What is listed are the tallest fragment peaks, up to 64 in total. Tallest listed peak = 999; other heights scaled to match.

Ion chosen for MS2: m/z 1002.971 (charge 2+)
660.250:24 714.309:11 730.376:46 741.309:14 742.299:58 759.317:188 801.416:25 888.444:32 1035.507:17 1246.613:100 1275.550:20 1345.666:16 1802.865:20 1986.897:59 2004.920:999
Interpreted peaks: 660.250 -> b6+; 730.376 -> y7+; 741.309 -> b7-H2O+; 742.299 -> b7-NH3+; 759.317 -> b7+; 801.416 -> y8+; 888.444 -> y9+; 1035.507 -> y10+; 1246.613 -> y12+; 1275.550 -> b12+; 1345.666 -> y13+; 1802.865 -> y17+; 2004.920 -> prec+
Peptide: SDSQNQVPNFSAPSGQSVR
How sure: good
PTMs: none; Calculated mass: 2003.9297 Da; Bond coverage: 7 of 18; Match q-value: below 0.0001; Order not shown by the fragments: S1-D2, S3-Q6, P8-N9, P13-R19

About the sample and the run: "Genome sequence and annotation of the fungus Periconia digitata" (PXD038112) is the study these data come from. The biological source of the sample is Periconia digitata. The protein sample was treated with trypsin for digestion. Analysis was carried out on timsTOF Pro.